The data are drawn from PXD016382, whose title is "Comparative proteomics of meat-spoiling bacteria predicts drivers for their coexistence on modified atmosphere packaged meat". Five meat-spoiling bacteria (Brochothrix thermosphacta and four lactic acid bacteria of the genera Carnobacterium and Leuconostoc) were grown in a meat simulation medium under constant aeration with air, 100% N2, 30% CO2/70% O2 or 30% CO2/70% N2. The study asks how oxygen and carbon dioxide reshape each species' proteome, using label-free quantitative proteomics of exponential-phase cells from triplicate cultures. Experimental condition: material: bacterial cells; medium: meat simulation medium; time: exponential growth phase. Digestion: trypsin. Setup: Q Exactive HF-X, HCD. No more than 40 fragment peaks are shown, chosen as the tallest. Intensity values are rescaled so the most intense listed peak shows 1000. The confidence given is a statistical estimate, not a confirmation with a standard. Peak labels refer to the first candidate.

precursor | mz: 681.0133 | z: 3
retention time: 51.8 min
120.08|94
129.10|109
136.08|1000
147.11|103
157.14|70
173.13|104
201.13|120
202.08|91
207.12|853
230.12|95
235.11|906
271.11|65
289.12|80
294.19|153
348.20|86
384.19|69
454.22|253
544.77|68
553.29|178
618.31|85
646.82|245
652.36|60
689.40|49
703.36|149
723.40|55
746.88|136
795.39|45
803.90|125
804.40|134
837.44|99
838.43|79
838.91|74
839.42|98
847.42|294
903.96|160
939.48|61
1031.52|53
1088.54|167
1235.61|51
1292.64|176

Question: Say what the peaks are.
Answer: 136.08: imm(Y); 235.11: b2+; 207.12: a2+; 847.42: y16++; 454.22: y3+; 646.82: y12++; 553.29: y4+; 1292.64: y12+; 1088.54: y10+; 903.96: y17++; 294.19: y2+; 703.36: y13++; 746.88: y14++; 804.40: y15++ 13C; 803.90: y15++; 201.13: LS internal; 129.10: y1-H2O+; 173.13: LS-CO internal; 147.11: y1+; 837.44: y7+; 839.42: y16-NH3++ 13C; 120.08: imm(F); 202.08: SN internal; 348.20: b3+; 618.31: y11++; 289.12: SNS internal; 838.91: y16-NH3++; 544.77: y10++; 271.11: SNS-H2O internal; 939.48: y18++; 652.36: y5+; 723.40: y6+; 1031.52: y9+; 1235.61: y11+; 795.39: y15-NH3++

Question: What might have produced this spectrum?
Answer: YALSNSLGFGGHNAVVC[+57.0215]FK - very high

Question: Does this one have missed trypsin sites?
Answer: Zero.

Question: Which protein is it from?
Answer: 3-oxoacyl-[acyl-carrier-protein] synthase 2 (fabF, A0A2R7ZZI3, Carnobacterium divergens), residues 390 to 408 (not unique: other genes encoding it, 1).

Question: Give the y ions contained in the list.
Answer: y1, y2, y3, y4, y5, y6, y7, y9, y10, y11, y12, y13, y14, y15, y16, y17 and y18.